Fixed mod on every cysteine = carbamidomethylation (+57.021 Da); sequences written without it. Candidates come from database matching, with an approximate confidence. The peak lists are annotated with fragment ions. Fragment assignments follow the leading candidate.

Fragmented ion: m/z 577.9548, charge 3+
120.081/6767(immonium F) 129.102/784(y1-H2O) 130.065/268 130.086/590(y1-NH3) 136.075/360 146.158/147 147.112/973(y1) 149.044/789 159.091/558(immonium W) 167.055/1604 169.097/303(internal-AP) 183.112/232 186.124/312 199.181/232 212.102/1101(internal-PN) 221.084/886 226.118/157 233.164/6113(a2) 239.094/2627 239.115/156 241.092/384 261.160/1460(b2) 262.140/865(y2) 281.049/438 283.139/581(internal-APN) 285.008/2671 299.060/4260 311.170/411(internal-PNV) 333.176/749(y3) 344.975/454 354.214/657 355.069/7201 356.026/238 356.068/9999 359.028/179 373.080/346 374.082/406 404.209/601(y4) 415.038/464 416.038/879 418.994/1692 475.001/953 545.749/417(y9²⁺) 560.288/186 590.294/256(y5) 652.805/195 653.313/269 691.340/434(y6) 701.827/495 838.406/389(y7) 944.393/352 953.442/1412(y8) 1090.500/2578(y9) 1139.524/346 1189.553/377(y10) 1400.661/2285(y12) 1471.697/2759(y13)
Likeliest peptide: FIAPNVHDFTWAADK
Certainty: firm, 99%
Explained intensity: 45%
Cleavages seen: 12 of 14
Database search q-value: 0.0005
Precursor neutral mass: 1730.843 Da

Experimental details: Source species: Flavobacterium johnsoniae. Conditions of this sample: strain: CJ1827 (streptomycin-resistant derivative of ATCC 17061); material: cell lysate; medium: Casitone Yeast Extract (CYE); extract: anti-GFP co-immunoprecipitation after DSSO cross-linking. Peptides were generated by digestion with trypsin. The instrument in this experiment was Q Exactive Plus. Fragment m/z values are singly charged equivalents where a charge could be assigned, and as recorded otherwise.